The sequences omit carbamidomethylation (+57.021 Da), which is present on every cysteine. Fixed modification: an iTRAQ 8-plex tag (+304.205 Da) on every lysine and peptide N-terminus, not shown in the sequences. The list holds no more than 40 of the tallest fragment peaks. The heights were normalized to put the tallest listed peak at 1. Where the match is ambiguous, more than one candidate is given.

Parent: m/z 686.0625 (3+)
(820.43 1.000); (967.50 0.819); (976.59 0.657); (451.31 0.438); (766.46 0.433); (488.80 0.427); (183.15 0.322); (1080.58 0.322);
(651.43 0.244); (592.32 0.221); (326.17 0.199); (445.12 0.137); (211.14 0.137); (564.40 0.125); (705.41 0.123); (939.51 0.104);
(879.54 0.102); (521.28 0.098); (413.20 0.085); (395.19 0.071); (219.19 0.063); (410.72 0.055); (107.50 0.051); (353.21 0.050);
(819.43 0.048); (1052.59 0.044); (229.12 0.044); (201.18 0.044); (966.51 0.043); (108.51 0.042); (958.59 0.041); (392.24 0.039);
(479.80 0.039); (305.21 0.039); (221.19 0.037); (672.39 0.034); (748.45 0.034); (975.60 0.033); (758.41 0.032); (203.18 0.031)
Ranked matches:
1. SEALDFIPIDSLK [99%]
Precursor mass error: -2.8 ppm | Intensity explained: 89% | Cleavages seen: 12 of 12 | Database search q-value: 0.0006 | Observed mass: 2055.166 Da | Residues whose order the peaks leave open: none
Matched peaks: 183.15 = IP-CO internal, 211.14 = IP internal, 229.12 = LD internal, 305.21 = cleaved tag, 326.17 = PID internal, 392.24 = b1, 413.20 = PIDS internal, 451.31 = y1, 479.80 = y6-H2O++, 488.80 = y6++, 521.28 = b2, 564.40 = y2, 592.32 = b3, 651.43 = y3, 705.41 = b4, 748.45 = y4-H2O, 766.46 = y4, 820.43 = b5, 879.54 = y5, 939.51 = a6, 958.59 = y6-H2O, 967.50 = b6, 976.59 = y6, 1052.59 = a7, 1080.58 = b7

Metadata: Sample: Rattus rattus. Digestion of the proteins employed trypsin. Mass spectrometer: LTQ Orbitrap Velos. Fragmentation method: HCD.